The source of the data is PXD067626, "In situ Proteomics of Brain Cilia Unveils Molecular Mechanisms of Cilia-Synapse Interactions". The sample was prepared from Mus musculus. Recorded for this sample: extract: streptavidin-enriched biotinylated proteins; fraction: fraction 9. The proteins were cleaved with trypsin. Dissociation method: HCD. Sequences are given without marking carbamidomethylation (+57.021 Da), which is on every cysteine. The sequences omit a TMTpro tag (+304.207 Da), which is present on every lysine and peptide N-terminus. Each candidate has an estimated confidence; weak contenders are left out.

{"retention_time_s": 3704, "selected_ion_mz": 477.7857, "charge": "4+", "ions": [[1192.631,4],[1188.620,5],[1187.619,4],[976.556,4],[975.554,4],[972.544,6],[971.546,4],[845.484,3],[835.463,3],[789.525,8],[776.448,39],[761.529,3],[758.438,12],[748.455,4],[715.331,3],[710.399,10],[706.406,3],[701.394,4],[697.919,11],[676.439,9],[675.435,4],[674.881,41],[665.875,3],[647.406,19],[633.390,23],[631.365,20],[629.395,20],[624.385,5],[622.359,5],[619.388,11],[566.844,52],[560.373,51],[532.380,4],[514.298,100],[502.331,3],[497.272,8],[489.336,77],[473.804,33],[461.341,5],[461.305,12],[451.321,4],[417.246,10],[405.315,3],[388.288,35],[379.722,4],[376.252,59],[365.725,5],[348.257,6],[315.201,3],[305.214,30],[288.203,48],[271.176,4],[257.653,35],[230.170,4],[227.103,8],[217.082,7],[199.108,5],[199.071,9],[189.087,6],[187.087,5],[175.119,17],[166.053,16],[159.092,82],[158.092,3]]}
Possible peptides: {"ALASEWKPEIR": 0.99}
Elemental formula: C75[13C]14H144N18[15N]4O23 | Precursor error: +0.6 ppm | Intensity explained: 83% | Bonds covered: 10 of 10 | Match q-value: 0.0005 | Species: Mus musculus | Order taken from the database: none
Interpreted peaks:
158.092 → y1-NH3
159.092 → Imm-W
175.119 → y1
189.087 → internal SE-CO
199.071 → internal SE-H2O
199.108 → internal PE-CO
217.082 → internal SE
227.103 → internal PE
257.653 → y4 2+
271.176 → y2-NH3
288.203 → y2
305.214 → tag ion
348.257 → a1
376.252 → b1
417.246 → y3
461.341 → a2
473.804 → y5 2+
489.336 → b2
497.272 → y4-NH3
514.298 → y4
532.380 → a3
560.373 → b3
566.844 → y6 2+
619.388 → internal WK
622.359 → y7-H2O 2+
629.395 → b4-H2O
631.365 → y7 2+
647.406 → b4
665.875 → y8-H2O 2+
674.881 → y8 2+
697.919 → b7 2+
701.394 → y9-H2O 2+
710.399 → y9 2+
748.455 → a5
758.438 → b5-H2O
776.448 → b5
835.463 → internal SEWK
845.484 → internal EWKP